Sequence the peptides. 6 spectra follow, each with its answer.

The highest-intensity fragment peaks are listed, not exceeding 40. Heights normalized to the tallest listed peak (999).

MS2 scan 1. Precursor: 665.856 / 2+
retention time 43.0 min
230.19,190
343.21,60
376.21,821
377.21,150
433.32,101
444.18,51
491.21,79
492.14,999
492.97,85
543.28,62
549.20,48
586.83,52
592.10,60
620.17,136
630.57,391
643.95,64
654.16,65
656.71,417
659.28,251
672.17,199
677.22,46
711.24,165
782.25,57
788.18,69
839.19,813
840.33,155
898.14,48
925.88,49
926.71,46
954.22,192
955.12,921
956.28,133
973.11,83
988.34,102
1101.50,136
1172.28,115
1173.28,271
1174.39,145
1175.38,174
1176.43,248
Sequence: [TMT6plex]-FDGAGYDK[TMT6plex]
Match confidence: 99%
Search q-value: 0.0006
Source protein: Katanin p60 ATPase-containing subunit A-like 1 (Katnal1, Q8K0T4)
Precursor neutral mass: 1329.697 Da
Stretches of unproven order: none
Matched peaks:
- 376.21: y1
- 491.21: y2
- 492.14: b2
- 492.97: b2 M+1
- 549.20: b3
- 592.10: a4
- 620.17: b4
- 654.16: y3
- 656.71: prec-H2O++
- 659.28: b5-H2O
- 677.22: b5
- 711.24: y4
- 782.25: y5
- 839.19: y6
- 954.22: y7
- 955.12: b7
- 956.28: b7 M+1

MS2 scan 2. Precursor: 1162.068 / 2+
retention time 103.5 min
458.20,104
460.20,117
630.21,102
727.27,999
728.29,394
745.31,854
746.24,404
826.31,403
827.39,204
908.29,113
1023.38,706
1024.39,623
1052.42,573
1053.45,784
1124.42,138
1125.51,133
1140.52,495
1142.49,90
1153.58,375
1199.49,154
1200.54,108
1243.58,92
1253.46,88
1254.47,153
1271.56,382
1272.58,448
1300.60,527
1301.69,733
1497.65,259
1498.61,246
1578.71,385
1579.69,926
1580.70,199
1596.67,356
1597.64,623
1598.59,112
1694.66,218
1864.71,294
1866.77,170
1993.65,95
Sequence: [TMT6plex]-TEGLDYDTFPEVPATPGER
Match confidence: 99%
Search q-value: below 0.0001
Source protein: Solute carrier family 2, facilitated glucose transporter member 6 (Slc2a6, Q3UDF0)
Precursor neutral mass: 2322.121 Da
Stretches of unproven order: T1-E2, G3-D5, P10-E11, P13-T15, P16-R19
Matched peaks:
- 458.20: y4
- 460.20: b2
- 630.21: y6 or b4
- 727.27: y7
- 728.29: y7 M+1
- 745.31: b5
- 746.24: b5 M+1
- 826.31: y8
- 827.39: y8 M+1
- 908.29: b6
- 1023.38: b7
- 1052.42: y10
- 1124.42: b8
- 1199.49: y11
- 1200.54: y11 M+1
- 1243.58: a9
- 1253.46: b9-H2O
- 1254.47: b9-NH3
- 1271.56: b9
- 1300.60: y12
- 1497.65: b11
- 1498.61: b11 M+1
- 1578.71: y14
- 1596.67: b12

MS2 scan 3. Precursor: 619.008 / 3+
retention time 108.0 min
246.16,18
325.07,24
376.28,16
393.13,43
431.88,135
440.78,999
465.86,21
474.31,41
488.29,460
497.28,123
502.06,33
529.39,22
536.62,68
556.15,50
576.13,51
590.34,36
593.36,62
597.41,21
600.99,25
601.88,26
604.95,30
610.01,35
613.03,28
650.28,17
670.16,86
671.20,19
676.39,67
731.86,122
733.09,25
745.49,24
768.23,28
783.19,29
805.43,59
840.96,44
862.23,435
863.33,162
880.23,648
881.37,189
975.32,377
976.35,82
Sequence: [TMT6plex]-WLFGELPLNYFAR
Match confidence: 99%
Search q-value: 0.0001
Source protein: TBC1 domain family member 24 (Tbc1d24, Q3UUG6)
Precursor neutral mass: 1854.002 Da
Stretches of unproven order: W1-L2, G4-E5
Matched peaks:
- 246.16: y2
- 393.13: y3
- 431.88: b5++ or y7-H2O++
- 440.78: y7++
- 488.29: b6++
- 497.28: y8++
- 529.39: b2
- 536.62: b7++
- 556.15: y4
- 590.34: y10++
- 593.36: b8++
- 613.03: prec-H2O+++
- 670.16: y5
- 671.20: y5 M+1
- 676.39: b3
- 731.86: b10++
- 783.19: y6
- 805.43: b11++
- 840.96: b12++
- 862.23: b5
- 863.33: b5 M+1
- 880.23: y7
- 881.37: y7 M+1
- 975.32: b6
- 976.35: b6 M+1

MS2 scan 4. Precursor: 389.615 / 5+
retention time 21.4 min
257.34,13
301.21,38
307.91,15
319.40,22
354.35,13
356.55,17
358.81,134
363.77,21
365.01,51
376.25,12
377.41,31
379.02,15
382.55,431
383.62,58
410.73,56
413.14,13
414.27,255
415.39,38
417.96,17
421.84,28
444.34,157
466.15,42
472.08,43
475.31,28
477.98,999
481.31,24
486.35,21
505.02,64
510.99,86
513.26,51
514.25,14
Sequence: [TMT6plex]-ALVTTHHLMVHGNER
Match confidence: 99%
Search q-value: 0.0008
Source protein: Clathrin coat assembly protein AP180 (Snap91, Q61548)
Precursor neutral mass: 1943.039 Da
Stretches of unproven order: T5-L8, M9-H11, G12-R15
Matched peaks:
- 301.21: b1
- 414.27: b2
- 415.39: b2 M+1
- 421.84: y7++
- 444.34: y11+++
- 475.31: y4
- 477.98: y12+++ or y8++
- 510.99: y13+++
- 513.26: b3
- 514.25: b3 M+1

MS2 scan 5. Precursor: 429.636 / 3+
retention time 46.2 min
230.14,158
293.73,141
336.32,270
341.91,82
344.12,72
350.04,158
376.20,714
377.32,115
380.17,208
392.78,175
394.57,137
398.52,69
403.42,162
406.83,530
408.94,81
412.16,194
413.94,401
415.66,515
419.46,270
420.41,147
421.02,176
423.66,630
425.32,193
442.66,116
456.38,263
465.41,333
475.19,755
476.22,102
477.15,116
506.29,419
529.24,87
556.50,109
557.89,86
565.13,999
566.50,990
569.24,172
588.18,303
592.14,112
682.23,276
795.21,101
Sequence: [TMT6plex]-RLSILVK[TMT6plex]
Match confidence: 98%
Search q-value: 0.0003
Source protein: Small ribosomal subunit protein uS10m (Mrps10, Q80ZK0)
Precursor neutral mass: 1285.886 Da
Stretches of unproven order: R1-L2
Matched peaks:
- 293.73: b3++
- 350.04: b4++
- 376.20: y1
- 377.32: y1 M+1
- 394.57: y5++
- 398.52: b5-NH3++
- 406.83: b5++
- 423.66: prec-H2O+++
- 456.38: b6++
- 475.19: y2
- 476.22: y2 M+1
- 569.24: b3-NH3
- 588.18: y3

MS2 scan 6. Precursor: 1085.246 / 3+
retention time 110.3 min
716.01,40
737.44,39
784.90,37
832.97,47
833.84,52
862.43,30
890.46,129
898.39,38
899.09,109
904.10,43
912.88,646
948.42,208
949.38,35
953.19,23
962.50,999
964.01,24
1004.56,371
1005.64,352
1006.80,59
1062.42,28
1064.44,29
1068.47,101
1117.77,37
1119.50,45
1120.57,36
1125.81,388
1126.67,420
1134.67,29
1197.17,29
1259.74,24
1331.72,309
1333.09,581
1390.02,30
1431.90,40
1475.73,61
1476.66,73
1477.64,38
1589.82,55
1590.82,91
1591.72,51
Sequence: [TMT6plex]-GNSGLGFSIAGGIDNPHVPDDPGIFITK[TMT6plex]
Match confidence: 90%
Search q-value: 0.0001
Source protein: Disks large homolog 3 (Dlg3, P70175)
Precursor neutral mass: 3252.716 Da
Stretches of unproven order: G1-F7, S8-I9, A10-D14, P16-H17, P19-D20, P22-I24, I26-K28
Matched peaks:
- 716.01: y11++
- 737.44: y4
- 832.97: y13++
- 862.43: b7
- 890.46: y14++ or y6-NH3
- 912.88: b17++
- 962.50: b18++
- 1004.56: y7
- 1062.42: b9
- 1068.47: b20++
- 1119.50: y8
- 1120.57: y8 M+1
- 1125.81: b21++
- 1331.72: y10
- 1333.09: b25++
- 1475.73: b14
- 1589.82: b15

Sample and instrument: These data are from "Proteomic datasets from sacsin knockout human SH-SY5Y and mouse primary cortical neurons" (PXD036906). The analysed material came from Mus musculus. The protease used was trypsin. Fragmentation mode: CID. Low-resolution MS/MS; allow 0.5 m/z on fragment masses.